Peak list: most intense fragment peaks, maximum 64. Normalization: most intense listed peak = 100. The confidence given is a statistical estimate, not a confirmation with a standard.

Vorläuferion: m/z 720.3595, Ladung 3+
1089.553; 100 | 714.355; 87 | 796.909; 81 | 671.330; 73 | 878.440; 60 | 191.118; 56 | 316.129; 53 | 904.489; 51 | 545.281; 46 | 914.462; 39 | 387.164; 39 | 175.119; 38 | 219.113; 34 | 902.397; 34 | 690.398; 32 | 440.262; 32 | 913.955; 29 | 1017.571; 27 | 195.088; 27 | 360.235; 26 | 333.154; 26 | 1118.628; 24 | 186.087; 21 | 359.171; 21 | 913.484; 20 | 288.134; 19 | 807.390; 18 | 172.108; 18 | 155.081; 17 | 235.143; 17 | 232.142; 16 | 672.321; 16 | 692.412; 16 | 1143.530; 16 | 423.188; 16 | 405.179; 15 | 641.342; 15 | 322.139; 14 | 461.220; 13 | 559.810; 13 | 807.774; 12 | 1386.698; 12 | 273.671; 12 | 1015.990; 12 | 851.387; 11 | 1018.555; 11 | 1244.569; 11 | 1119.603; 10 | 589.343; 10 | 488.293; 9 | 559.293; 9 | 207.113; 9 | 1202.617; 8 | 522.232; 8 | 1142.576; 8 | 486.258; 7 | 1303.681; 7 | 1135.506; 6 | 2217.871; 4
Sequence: QGFAYSTTTIPKDRETSEK [strong, 90%]
Mods: none | Elemental formula: C93H147N25O34 | Calculated mass: 2158.0542 Da | Mass error: +1.1 ppm | Cleavages seen: 8 of 18 | Precursor neutral mass: 2158.057 Da
Explained peaks:
ion	m/z
y9	1089.553
y9++	545.281
y10	1202.617
y11	1303.681
y14++	796.909
y15++	878.440
y16++	913.955
y18++	1015.990
b2	186.087
b3	333.154
y5-H2O++	288.134
b3-NH3	316.129
b4-NH3	387.164
prec-H2O+++	714.355
internal FA-CO	191.118
internal FA	219.113
internal AYS	322.139
internal AYST	423.188
y16++ M+1	914.462

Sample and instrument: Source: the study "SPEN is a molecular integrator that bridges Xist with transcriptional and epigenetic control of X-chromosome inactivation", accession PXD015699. Species sampled: Mus musculus. Experimental condition: material: nuclear extract; extract: GFP-trap immunoprecipitate. Peptides were generated by digestion with trypsin. Fragmentation was carried out by HCD, with Q Exactive HF-X as the instrument.